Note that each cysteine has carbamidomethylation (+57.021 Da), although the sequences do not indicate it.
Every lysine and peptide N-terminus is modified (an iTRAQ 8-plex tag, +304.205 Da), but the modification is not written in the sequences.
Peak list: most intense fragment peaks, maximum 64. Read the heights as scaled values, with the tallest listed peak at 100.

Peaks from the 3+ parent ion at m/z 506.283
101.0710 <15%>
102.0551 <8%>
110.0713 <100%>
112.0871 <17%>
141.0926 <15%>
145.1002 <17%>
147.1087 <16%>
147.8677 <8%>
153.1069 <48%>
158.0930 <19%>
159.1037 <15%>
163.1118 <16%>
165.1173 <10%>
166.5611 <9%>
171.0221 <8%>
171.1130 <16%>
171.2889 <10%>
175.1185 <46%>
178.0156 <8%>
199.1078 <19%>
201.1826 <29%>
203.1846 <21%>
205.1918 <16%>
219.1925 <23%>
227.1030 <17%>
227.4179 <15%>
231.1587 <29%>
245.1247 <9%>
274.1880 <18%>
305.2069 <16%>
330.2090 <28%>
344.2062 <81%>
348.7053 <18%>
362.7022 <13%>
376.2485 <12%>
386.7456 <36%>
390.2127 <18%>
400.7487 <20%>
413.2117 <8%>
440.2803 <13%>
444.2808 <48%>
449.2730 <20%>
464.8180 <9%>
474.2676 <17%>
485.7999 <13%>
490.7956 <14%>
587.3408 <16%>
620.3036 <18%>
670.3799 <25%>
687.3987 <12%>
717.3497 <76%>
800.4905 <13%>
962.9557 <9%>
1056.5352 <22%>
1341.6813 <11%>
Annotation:
ion	m/z
y1 +R	175.1185
y3 +QS	390.2127
y5 +TE	620.3036
y6 +P	717.3497
y9 +PEI	1056.5352
b1++ +R	231.1587
b3 +PE	687.3987
b3++	344.2062
b4 +I	800.4905
b4++	400.7487
b5++ +P	449.2730
y1-NH3	158.0930
y2-NH3	245.1247
b3-NH3	670.3799
b6-H2O++	490.7956
imm. Q	101.0710
imm. E	102.0551
imm. R-NH3	112.0871
Possible identities:
#1 RPEIPTEQSR	0.99
Formula: C57[13C]7H109N20[15N]O21; Monoisotopic mass: 1515.8312 Da; Share of listed intensity explained: 39%; Bonds covered: 6 of 9; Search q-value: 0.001

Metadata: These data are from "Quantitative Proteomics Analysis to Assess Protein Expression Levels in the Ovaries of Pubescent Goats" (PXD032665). Species: Capra hircus. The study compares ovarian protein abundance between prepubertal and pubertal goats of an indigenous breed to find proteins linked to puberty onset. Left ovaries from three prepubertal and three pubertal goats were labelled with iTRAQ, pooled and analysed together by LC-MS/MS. Experimental condition: strain: Anhui white goat; material: ovary; itraq mix: prepubertal and pubertal ovaries. The proteins underwent trypsin digestion. MS instrument: Q Exactive HF.